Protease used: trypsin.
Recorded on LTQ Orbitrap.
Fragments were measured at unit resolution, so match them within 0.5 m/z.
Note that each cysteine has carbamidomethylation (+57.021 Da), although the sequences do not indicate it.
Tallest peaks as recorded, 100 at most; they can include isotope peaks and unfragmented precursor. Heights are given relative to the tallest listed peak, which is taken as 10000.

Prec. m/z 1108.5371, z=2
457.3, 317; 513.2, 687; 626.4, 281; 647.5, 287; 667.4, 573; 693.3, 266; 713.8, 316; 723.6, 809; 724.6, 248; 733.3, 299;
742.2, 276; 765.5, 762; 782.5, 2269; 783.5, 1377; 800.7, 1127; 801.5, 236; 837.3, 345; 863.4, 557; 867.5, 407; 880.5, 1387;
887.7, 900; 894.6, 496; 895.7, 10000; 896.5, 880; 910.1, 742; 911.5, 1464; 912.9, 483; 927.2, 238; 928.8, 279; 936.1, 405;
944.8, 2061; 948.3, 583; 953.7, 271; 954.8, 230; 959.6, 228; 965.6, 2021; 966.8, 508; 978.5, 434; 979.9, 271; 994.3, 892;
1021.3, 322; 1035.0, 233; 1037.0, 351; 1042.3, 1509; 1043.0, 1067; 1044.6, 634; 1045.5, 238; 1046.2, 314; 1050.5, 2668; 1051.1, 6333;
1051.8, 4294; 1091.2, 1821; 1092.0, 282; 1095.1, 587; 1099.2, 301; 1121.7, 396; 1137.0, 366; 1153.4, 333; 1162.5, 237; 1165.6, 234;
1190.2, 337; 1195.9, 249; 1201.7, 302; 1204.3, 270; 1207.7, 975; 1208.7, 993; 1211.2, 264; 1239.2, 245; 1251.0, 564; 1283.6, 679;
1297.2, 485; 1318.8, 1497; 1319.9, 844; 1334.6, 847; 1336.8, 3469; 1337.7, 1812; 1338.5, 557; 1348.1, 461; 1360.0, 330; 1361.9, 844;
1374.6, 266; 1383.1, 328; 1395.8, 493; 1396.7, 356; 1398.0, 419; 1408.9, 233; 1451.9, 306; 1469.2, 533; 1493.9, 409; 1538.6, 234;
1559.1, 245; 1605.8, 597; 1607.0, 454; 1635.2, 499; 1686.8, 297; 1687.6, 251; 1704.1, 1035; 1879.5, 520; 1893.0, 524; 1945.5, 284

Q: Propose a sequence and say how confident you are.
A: NVDRS[Phospho]LDELEQNPLPLQR - confident

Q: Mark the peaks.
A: 723.6 is y6, 965.6 is y8, 1207.7 is y10, 1336.8 is y11, 1451.9 is y12, 944.8 is y15 2+, 1051.1 is y17 2+, 765.5 is b6, 880.5 is b7, 1318.8 is y11-H2O, 895.7 is y15-H3PO4 2+, 667.4 is b6-H3PO4, 782.5 is b7-H3PO4, 863.4 is b7-NH3, 911.5 is b8-H3PO4, 1395.8 is b12-H3PO4, 1605.8 is b14-H3PO4, 1686.8 is b14-NH3, 457.3 is a4, 724.6 is y6 M+1, 783.5 is b7-H3PO4 M+1, 966.8 is y8 M+1, 1319.9 is y11-H2O M+1, 1337.7 is y11 M+1, 1396.7 is b12-H3PO4 M+1

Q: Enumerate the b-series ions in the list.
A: b6 and b7.

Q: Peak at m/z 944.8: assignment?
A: m/z 944.8 is due to y15 2+, that is, the last 15 residues (RSLDELEQNPLPLQR), charge 2+.

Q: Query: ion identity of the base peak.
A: Peak m/z 895.7 -> y15-H3PO4 2+: the last 15 residues (RSLDELEQNPLPLQR), charge 2+ after loss of phosphoric acid.

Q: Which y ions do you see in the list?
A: y6, y8, y10, y11, y12, y15 and y17.